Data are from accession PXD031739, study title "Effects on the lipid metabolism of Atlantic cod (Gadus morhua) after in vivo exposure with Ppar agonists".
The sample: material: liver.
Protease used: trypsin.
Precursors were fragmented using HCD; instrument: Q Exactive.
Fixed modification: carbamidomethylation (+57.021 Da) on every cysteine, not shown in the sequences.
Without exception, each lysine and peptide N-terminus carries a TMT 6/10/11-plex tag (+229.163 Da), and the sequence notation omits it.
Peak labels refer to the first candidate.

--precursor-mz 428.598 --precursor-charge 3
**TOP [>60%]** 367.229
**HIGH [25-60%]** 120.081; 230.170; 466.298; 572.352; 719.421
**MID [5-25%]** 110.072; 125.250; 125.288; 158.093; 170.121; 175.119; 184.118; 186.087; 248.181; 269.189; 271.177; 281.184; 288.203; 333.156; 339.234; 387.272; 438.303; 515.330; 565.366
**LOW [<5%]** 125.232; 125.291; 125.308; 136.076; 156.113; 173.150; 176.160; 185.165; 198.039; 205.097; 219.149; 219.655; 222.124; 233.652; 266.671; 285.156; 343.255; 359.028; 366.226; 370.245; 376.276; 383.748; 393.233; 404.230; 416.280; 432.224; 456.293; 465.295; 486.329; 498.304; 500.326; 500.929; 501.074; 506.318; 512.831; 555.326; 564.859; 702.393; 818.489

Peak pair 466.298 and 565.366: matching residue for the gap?
Here the gap is 99.068, a match for valine (V) with its residue mass of 99.068.

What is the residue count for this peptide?
Peptide length = 9 residues.

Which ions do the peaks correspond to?
110.072 imm H | 120.081 imm F | 158.093 y1-NH3 | 175.119 y1 | 184.118 b1^2+ | 186.087 int(GQ) | 205.097 int(FG) | 230.170 cleaved tag | 233.652 b2^2+ | 271.177 y2-NH3 | 285.156 int(GQV) | 288.203 y2 | 333.156 int(FGQ) | 339.234 a1 | 367.229 b1 | 370.245 y3-NH3 | 387.272 y3 | 432.224 int(VFGQ) | 438.303 a2 | 466.298 b2 | 498.304 y4-NH3 | 515.330 y4 | 565.366 b3 | 572.352 y5 | 702.393 y6-NH3 | 719.421 y6 | 818.489 y7

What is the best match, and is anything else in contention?
HVVFGQVLR, high